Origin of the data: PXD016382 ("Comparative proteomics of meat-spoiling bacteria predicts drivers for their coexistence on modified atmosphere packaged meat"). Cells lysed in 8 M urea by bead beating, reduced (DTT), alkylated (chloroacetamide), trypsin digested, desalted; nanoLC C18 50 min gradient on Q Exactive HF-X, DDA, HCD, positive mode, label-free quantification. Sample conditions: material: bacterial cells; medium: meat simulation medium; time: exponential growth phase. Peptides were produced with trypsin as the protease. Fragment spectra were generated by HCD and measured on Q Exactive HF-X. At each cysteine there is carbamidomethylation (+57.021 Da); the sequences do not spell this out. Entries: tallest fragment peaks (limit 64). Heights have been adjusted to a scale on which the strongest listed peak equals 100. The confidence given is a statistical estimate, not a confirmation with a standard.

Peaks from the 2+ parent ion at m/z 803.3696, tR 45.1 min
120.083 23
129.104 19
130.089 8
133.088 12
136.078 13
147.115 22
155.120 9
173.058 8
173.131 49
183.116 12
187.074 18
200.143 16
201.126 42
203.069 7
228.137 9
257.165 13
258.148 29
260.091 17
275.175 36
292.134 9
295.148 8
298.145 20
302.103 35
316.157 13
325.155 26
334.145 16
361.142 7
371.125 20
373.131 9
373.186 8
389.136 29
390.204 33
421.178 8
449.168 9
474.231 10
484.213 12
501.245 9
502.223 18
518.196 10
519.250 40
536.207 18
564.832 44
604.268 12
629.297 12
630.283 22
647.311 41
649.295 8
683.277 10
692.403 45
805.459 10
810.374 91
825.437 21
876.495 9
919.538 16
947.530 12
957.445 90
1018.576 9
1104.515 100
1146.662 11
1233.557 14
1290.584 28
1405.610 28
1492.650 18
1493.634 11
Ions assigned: {"immonium F": 120.08, "y(1)-H2O": 129.10, "y(1)-NH3": 130.09, "immonium Y": 136.08, "y(1)": 147.12, "DG internal": 173.06, "a(2)": 173.13, "b(2)-H2O": 183.12, "GE internal": 187.07, "b(2)": 201.13, "SD internal": 203.07, "y(2)-H2O": 257.17, "y(2)-NH3": 258.15, "SDG internal": 260.09, "y(2)": 275.18, "YQ internal": 292.13, "FF internal": 295.15, "b(3)-H2O": 298.15, "DGE internal": 302.10, "b(3)": 316.16, "GEF internal": 334.15, "SDGE internal": 389.14, "y(3)": 390.20, "YQE internal": 421.18, "b(5)-H2O": 484.21, "b(5)": 502.22, "y(4)": 519.25, "YQED internal": 536.21, "y(5)-H2O": 629.30, "y(5)-NH3": 630.28, "y(5)": 647.31, "b(6)": 649.30, "y(6)": 810.37, "y(7)": 957.45, "y(8)": 1104.52, "y(9)": 1233.56, "y(10)": 1290.58, "y(11)": 1405.61, "y(12)": 1492.65}
Ranking:
1. LSDGEFFYQEDQK	very high, 99%
Mods: none; Molecular formula: C72H100N16O26; Explained intensity: 74%; Cleavages seen: 12 of 12; Source protein: Glycine--tRNA ligase beta subunit (glyS, A0A1D2LCX4); Protein's organism: Brochothrix thermosphacta